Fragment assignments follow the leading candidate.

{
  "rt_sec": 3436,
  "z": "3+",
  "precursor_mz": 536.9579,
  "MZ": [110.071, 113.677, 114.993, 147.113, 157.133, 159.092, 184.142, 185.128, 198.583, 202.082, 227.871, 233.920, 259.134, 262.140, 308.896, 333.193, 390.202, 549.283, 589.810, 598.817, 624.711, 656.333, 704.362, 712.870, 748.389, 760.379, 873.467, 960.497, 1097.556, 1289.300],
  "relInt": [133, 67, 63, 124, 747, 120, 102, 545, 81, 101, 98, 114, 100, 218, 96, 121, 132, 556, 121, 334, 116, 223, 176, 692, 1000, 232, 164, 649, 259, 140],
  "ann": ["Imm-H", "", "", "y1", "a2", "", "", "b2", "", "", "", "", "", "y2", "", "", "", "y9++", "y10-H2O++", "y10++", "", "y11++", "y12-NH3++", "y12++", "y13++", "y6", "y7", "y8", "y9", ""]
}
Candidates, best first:
* LALDVHSIQELQDK (prob. 99%)
Chemical formula: C70H117N19O24 | Calculated monoisotopic mass: 1607.8519 Da | Error: -0.0 ppm | Share of listed intensity explained: 81% | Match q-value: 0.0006 | Neutral mass: 1607.852 Da | Stretches of unproven order: Q9-Q12

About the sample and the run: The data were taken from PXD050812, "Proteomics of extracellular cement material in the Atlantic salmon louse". Sample origin: Lepeophtheirus salmonis. Sample details: material: cement (egg string material); time: adult female; extract: SDS-PAGE gel band at 100 kDa. The protease here was trypsin. Instrument: Orbitrap Eclipse; fragmentation: HCD.